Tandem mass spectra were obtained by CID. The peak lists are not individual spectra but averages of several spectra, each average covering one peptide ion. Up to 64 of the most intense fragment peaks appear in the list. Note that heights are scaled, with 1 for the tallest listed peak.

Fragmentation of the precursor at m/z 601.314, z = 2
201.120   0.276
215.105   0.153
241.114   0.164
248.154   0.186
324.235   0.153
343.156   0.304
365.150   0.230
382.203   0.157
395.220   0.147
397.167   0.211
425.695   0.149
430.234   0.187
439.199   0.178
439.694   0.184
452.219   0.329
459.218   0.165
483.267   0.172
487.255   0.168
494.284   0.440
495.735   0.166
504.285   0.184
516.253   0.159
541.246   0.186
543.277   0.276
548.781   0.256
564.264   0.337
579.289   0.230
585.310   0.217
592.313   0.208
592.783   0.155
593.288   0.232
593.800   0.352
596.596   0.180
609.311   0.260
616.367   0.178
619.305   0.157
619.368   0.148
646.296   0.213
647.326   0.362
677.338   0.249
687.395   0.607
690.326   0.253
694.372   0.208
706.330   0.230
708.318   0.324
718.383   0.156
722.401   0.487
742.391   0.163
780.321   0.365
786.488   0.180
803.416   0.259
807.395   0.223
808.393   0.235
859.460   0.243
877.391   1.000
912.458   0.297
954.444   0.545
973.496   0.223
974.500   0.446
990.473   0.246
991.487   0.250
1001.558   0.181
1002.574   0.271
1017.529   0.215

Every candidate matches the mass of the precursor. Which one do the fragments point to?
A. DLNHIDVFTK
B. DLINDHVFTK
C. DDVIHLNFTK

A, which is DLNHIDVFTK. Matched b and y ions per candidate: 14 for A, 8 for B and 4 for C.

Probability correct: 99%
What each peak is: 954.444 b8, 722.401 y6, 494.284 y4, 708.318 b6, 343.156 b3, 201.120 a2, 609.311 y5, 690.326 b6-H2O, 859.460 y7, 593.288 b5, 807.395 b7, 973.496 y8, 592.313 precursor-H2O^2+, 430.234 y7^2+, 248.154 y2, 487.255 y8^2+, 592.783 precursor-NH3^2+, 395.220 y3